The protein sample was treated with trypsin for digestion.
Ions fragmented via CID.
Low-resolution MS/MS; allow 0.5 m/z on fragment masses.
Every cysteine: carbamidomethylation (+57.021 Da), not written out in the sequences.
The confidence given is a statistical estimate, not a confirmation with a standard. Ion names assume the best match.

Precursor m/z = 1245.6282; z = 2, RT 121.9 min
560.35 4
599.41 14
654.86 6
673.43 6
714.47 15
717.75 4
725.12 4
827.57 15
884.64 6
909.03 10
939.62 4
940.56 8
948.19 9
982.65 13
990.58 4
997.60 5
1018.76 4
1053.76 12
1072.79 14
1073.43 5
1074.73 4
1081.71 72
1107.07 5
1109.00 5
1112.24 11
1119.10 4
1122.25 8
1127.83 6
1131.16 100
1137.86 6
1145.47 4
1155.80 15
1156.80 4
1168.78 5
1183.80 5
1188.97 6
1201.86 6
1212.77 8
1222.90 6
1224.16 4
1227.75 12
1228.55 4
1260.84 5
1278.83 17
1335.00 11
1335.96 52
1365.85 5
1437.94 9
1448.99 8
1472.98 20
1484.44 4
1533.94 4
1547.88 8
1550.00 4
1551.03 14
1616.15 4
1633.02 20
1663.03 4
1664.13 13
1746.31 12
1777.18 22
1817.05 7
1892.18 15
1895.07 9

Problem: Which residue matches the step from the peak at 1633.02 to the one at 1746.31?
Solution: The peaks are 113.29 apart, matching leucine or isoleucine (L/I) with residue mass 113.08.

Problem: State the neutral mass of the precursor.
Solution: 2489.242 Da, where the mass equals 2 times (m/z − 1.00728).

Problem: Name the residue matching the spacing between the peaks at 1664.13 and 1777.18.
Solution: The separation is 113.05, consistent with leucine or isoleucine (L/I) at residue mass 113.08.

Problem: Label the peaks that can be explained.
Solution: [(599.41, "y5"), (714.47, "y6"), (827.57, "y7"), (940.56, "y8"), (1053.76, "y9"), (1278.83, "y11"), (1335.96, "y12"), (1472.98, "y13"), (1633.02, "y14"), (1746.31, "y15"), (1817.05, "y16"), (909.03, "y16^2"), (982.65, "y17^2"), (1081.71, "y19^2"), (1131.16, "y20^2"), (1188.97, "y21^2"), (1018.76, "b9"), (1155.80, "b10"), (1212.77, "b11"), (1437.94, "b13"), (1551.03, "b14"), (1664.13, "b15"), (1777.18, "b16"), (1892.18, "b17"), (1112.24, "b20^2"), (1260.84, "y11-H2O"), (1616.15, "y14-NH3"), (1072.79, "y19-H2O^2"), (1137.86, "b10-H2O"), (1533.94, "b14-NH3"), (717.75, "a7"), (990.58, "a9"), (1127.83, "a10"), (1156.80, "b10 isotope")]

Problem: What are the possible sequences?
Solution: NDVPTFAICHGPQILIDTDDLK(+8)
Estimated confidence: 0.99

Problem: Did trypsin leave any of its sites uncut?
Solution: None present.

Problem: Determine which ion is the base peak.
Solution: You are looking at y20^2 at m/z 1131.16, which corresponds to the last 20 residues (VPTFAICHGPQILIDTDDLK), charge 2+.